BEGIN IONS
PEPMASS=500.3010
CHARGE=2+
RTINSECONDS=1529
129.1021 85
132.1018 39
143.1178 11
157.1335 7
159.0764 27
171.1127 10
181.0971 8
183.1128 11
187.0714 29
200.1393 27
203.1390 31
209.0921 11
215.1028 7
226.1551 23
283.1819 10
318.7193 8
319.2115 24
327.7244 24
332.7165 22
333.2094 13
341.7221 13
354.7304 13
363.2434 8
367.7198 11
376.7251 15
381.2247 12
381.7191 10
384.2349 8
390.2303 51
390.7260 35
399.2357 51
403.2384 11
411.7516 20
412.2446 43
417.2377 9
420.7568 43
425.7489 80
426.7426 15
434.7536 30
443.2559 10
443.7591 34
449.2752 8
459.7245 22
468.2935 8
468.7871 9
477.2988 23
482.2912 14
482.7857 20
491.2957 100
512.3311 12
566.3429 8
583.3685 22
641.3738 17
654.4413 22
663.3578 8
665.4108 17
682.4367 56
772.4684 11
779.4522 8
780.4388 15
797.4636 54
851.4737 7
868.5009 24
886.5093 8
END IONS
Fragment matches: y1 +L = 132.1018, y2 +A = 203.1390, y4 +VD = 417.2377, y7 +RKA = 772.4684, b3 +QVR = 384.2349, b4 +K = 512.3311, b5 +A = 583.3685, b6 +V = 682.4367, b6++ = 341.7221, b7 +D = 797.4636, b7++ = 399.2357, b8 +A = 868.5009, b8++ = 434.7536, b5-NH3 = 566.3429, b5-H2O++ = 283.1819, b6-NH3 = 665.4108, b6-H2O++ = 332.7165, b6-NH3++ = 333.2094, b7-H2O = 779.4522, b7-NH3 = 780.4388, b7-H2O++ = 390.2303, b7-NH3++ = 390.7260, b8-NH3 = 851.4737, b8-H2O++ = 425.7489, a2 = 200.1393, a6 = 654.4413, precursor-H2O++ = 491.2957, internal AV-CO = 143.1178, internal DA-CO = 159.0764, internal AV = 171.1127, internal DA = 187.0714, internal VD = 215.1028
ID: QVRKAVDAL, probability 99%
Formula: C43H78N14O13
Theoretical neutral mass: 998.5873 Da
Precursor mass error: +0.2 ppm
Intensity explained: 60%
Bond coverage: 7 of 8
Species: Homo sapiens
Observed mass: 998.587 Da
Order not fixed by the main ion series: Q1-V2

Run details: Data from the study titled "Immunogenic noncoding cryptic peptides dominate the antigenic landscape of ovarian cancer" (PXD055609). In terms of species, the sample is from Homo sapiens. Tumor tissue or ascites cells lysed in detergent buffer, precleared on Protein A-Sepharose, HLA class I-peptide complexes immunoaffinity-enriched, peptides eluted with 1% TFA and C18 stage-tip purified; LC-MS/MS on Orbitrap Eclipse, searched against RNA-seq-derived noncoding database. The sample: clinical group: metastatic ovarian cancer; extract: HLA class I immunopeptidome. Was there a digestion step? No, the peptides were measured without protease treatment. Instrument = Orbitrap Eclipse; fragmentation = HCD.